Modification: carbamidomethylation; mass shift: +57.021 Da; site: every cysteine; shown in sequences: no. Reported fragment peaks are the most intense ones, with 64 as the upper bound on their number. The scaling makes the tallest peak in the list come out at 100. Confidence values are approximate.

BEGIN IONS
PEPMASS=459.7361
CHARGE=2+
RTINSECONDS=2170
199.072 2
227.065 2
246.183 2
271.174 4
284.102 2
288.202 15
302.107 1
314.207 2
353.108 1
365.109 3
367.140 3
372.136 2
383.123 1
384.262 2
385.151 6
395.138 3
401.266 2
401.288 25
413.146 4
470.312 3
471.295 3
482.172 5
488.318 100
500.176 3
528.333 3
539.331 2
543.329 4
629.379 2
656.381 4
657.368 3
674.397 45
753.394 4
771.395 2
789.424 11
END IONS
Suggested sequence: EDWSILR
Estimated confidence: almost certain
Elemental formula: C41H63N11O13 | Share of listed intensity explained: 82% | Backbone bonds with an ion: 5 of 6 | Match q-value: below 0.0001 | Protein: NADH-quinone oxidoreductase (nuoG, A0A0H3C8S6) | Protein positions: 585-591 | Protein's organism: Caulobacter vibrioides | Order not shown by the fragments: L6-R7
Fragment assignments:
227.065  b2-H2O
271.174  y2-NH3
288.202  y2
314.207  int SIL
384.262  y3-NH3
401.288  y3
413.146  b3-H2O
470.312  y4-H2O
471.295  y4-NH3
488.318  y4
500.176  b4-H2O
656.381  y5-H2O
657.368  y5-NH3
674.397  y5
789.424  y6

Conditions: The sample analysed here came from Caulobacter vibrioides NA1000. Sample conditions: strain: NA1000; material: whole cells. The protein sample was treated with trypsin for digestion. Recorded on timsTOF Pro.